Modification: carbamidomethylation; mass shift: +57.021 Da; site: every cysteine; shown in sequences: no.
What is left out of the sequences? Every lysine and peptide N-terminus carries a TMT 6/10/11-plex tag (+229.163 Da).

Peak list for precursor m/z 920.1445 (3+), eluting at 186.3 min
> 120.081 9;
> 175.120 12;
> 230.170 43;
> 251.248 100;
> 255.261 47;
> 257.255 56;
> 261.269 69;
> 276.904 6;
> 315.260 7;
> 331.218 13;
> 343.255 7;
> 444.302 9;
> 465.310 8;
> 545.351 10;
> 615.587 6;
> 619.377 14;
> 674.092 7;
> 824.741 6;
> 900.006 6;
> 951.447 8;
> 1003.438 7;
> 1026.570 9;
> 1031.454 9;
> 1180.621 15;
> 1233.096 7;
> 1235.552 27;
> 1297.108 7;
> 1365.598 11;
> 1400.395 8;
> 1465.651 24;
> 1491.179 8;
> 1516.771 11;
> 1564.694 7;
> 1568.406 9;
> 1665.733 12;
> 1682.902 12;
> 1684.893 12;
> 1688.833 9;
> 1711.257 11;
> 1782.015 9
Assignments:
y1 175.12
y8 1031.45
y10 1235.55
y12 1465.65
y13 1564.69
y14 1665.73
b1 343.26
b2 444.30
a1 315.26
F immonium 120.08
cleaved tag 230.17
Interpretation: ITYKETVTEGFENMYTAFR
Estimated probability: 0.90
Modifications: only the fixed ones | Elemental formula: C120[13C]8H194N26[15N]2O37S | Precursor mass error: +1.0 ppm | Intensity explained: 25% | Cleavages seen: 8 of 18 | Species: Mytilus galloprovincialis | Order taken from the database: Y3-E5, T8-E9, G10-F11, E12-F18

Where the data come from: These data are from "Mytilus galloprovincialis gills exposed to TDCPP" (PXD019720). This one is from Mytilus galloprovincialis. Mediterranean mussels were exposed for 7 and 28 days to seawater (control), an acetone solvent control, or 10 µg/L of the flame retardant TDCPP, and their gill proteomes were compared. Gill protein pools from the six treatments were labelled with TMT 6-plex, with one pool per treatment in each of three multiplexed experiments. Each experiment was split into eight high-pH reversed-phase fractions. The sample: run type: fraction series; material: gills; mixed conditions: control, solvent control (acetone) and TDCPP 10 µg/L at 7 and 28 days; extract: high pH reversed-phase peptide fraction; fraction: fraction 6. Protease used: trypsin. Mass spectrometer used: LTQ Orbitrap Elite.